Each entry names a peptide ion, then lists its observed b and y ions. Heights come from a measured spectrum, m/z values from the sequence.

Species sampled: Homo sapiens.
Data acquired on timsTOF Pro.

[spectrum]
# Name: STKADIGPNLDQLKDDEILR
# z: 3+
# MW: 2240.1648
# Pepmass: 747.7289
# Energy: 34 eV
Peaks
673.352 [100] [b7]
760.384 [11] [y6]
813.428 [60] [y14++]
927.484 [74] [y16++]
963.002 [85] [y17++]
1001.563 [63] [y8]
1129.621 [51] [y9]

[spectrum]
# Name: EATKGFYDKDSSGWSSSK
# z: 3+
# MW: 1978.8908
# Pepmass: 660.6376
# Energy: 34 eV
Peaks
244.129 [50] [b5++]
408.209 [47] [y4]
487.251 [23] [b5]
534.751 [47] [y10++]
578.269 [100] [b10++]
592.265 [52] [y11++]
594.288 [45] [y5]
651.310 [30] [y6]
673.797 [31] [y12++]
738.342 [26] [y7]
775.842 [63] [y14++]
825.374 [30] [y8]
890.413 [54] [y16++]
912.410 [29] [b8]
940.401 [18] [y9]
1068.496 [27] [y10]

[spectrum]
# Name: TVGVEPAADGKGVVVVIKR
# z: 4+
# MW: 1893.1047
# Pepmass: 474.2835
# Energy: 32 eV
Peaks
258.145 [85] [b3]
357.213 [73] [b4]
416.298 [18] [y3]
486.256 [90] [b5]
515.366 [89] [y4]
527.858 [9] [y10++]
614.435 [19] [y5]
656.409 [75] [y13++]
704.935 [100] [y14++]
713.503 [61] [y6]
812.572 [75] [y7]
869.593 [89] [y8]
1054.709 [62] [y10]
1169.736 [54] [y11]
1311.811 [47] [y13]

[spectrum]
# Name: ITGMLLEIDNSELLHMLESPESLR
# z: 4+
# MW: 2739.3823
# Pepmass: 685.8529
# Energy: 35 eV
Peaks
215.139 [58] [b2]
272.160 [75] [b3]
344.685 [52] [y6++]
403.201 [42] [b4]
504.278 [19] [y4]
516.285 [71] [b5]
599.798 [85] [y10++]
601.330 [100] [y5]
629.369 [42] [b6]
656.340 [26] [y11++]
688.362 [11] [y6]
758.412 [31] [b7]
777.403 [62] [y13++]
817.405 [66] [y7]
877.941 [58] [y15++]
930.489 [32] [y8]
935.454 [48] [y16++]
991.996 [38] [y17++]
1061.530 [40] [y9]
1198.589 [14] [y10]

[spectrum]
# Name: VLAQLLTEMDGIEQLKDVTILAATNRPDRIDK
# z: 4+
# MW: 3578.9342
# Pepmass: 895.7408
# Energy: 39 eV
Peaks
412.255 [46] [b4]
525.340 [44] [b5]
638.424 [46] [b6]
739.471 [32] [b7]
741.923 [5] [y13++]
841.981 [64] [y15++]
891.987 [70] [b16++]
899.495 [40] [y16++]
1013.549 [100] [y8]
1084.113 [40] [y19++]
1106.101 [6] [b20++]
1171.603 [11] [b11]
1205.177 [30] [y21++]
1291.201 [53] [y23++]
1421.242 [54] [y25++]

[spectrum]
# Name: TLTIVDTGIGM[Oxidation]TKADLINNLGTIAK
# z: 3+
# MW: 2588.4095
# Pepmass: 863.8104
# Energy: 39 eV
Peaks
316.187 [73] [b3]
331.234 [23] [y3]
429.271 [28] [b4]
489.303 [93] [y5]
528.339 [50] [b5]
602.387 [40] [y6]
643.366 [92] [b6]
685.904 [92] [y13++]
801.435 [100] [b8]
830.473 [60] [y8]
838.456 [87] [y16++]
894.998 [7] [y17++]
923.509 [59] [y18++]
943.557 [24] [y9]
974.033 [62] [y19++]
1031.546 [56] [y20++]
1081.080 [43] [y21++]
1137.622 [63] [y22++]
1171.668 [42] [y11]
1188.146 [67] [y23++]

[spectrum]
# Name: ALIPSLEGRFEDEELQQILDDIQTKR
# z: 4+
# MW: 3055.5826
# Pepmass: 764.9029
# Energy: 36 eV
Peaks
404.262 [85] [y3]
551.317 [77] [y9++]
645.404 [100] [y5]
800.439 [82] [y13++]
988.542 [52] [y8]
1101.626 [64] [y9]
1213.658 [64] [b11]
1288.154 [97] [y21++]

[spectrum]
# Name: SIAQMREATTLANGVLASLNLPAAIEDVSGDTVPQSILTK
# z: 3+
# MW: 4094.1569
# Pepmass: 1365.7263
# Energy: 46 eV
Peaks
361.245 [82] [y3]
561.361 [100] [y5]
689.419 [65] [y6]
786.472 [48] [y7]
971.012 [62] [y19++]
986.588 [82] [y9]
1078.081 [16] [b21++]
1101.615 [37] [y10]
1158.636 [40] [y11]
1184.634 [77] [y23++]
1245.668 [40] [y12]
1425.755 [22] [b28++]
1444.721 [51] [b14]
1447.280 [86] [y29++]
1656.874 [47] [b16]

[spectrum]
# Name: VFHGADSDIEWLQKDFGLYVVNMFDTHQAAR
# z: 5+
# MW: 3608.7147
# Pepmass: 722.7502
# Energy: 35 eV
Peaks
342.183 [58] [y6++]
384.203 [34] [b3]
415.177 [40] [b8++]
445.252 [37] [y4]
582.311 [21] [y5]
595.772 [100] [y10++]
627.289 [24] [b6]
629.280 [29] [b11++]
645.306 [50] [y11++]
683.358 [37] [y6]
694.841 [45] [y12++]
776.372 [39] [y13++]
798.385 [46] [y7]
829.348 [26] [b8]
942.432 [53] [b9]
945.454 [4] [y8]
973.458 [37] [b17++]
1030.000 [10] [b18++]
1071.474 [21] [b10]
1076.494 [25] [y9]
1370.638 [20] [b12]

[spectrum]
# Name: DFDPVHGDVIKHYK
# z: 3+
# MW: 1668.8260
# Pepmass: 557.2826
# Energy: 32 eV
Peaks
263.103 [57] [b2]
548.799 [79] [y9++]
575.330 [100] [y4]
598.333 [62] [y10++]
646.859 [55] [y11++]
704.373 [9] [y12++]
902.509 [89] [y7]
959.531 [33] [y8]
1096.590 [45] [y9]

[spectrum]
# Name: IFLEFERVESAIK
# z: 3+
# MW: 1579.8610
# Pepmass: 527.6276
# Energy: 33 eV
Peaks
260.197 [43] [y2]
331.234 [34] [y3]
539.798 [27] [y9++]
547.309 [28] [y5]
604.320 [57] [y10++]
646.377 [52] [y6]
660.862 [100] [y11++]
734.396 [52] [y12++]
802.478 [13] [y7]
1034.567 [35] [b8]
1207.632 [34] [y10]

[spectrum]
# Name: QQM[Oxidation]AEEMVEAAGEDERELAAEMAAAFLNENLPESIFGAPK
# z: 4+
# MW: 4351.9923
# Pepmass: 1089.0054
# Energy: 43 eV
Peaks
719.409 [75] [y7]
864.323 [60] [b7]
945.504 [100] [y9]
1102.975 [78] [b20++]
1234.508 [59] [b11]
1301.674 [51] [y12]
1413.107 [92] [b26++]
1526.670 [82] [b28++]
1535.599 [10] [b14]

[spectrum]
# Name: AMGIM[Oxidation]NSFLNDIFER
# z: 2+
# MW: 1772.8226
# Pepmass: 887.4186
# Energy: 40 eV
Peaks
260.106 [62] [b3]
304.162 [10] [y2]
373.190 [100] [b4]
451.230 [35] [y3]
564.314 [67] [y4]
679.341 [85] [y5]
793.384 [82] [y6]